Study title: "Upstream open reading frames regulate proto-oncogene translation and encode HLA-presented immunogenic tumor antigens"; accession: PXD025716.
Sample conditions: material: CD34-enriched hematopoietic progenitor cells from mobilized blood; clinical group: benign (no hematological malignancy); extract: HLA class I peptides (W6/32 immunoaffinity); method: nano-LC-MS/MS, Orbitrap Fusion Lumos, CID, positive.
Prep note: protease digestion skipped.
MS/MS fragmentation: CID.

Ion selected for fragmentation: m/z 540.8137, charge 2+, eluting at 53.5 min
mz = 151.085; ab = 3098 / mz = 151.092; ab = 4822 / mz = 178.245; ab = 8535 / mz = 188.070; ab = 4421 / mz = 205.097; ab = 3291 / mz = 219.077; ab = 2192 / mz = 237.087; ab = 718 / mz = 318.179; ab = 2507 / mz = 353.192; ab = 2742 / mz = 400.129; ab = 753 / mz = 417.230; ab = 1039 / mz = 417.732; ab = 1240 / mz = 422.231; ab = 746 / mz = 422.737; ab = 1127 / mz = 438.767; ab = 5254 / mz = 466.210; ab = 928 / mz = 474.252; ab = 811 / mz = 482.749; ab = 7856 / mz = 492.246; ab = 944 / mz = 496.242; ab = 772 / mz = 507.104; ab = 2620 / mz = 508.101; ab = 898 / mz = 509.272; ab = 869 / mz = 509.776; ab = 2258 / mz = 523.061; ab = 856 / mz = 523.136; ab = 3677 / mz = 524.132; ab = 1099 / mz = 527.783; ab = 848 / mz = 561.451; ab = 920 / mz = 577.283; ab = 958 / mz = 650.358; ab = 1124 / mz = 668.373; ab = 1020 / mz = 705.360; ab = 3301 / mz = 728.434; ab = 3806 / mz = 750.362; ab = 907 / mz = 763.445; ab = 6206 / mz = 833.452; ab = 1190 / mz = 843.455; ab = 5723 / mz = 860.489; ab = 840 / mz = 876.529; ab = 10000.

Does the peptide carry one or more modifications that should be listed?
None.

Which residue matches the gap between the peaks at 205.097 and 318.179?
The gap amounts to 113.082; the matching residue is leucine or isoleucine (L/I) at residue mass 113.084.

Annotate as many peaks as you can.
205.097 y1 | 318.179 y2 | 353.192 b3 | 438.767 b8^2 | 650.358 b6 | 728.434 y6 | 763.445 b7 | 876.529 b8

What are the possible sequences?
KSHPSIIIW (confidence 98%)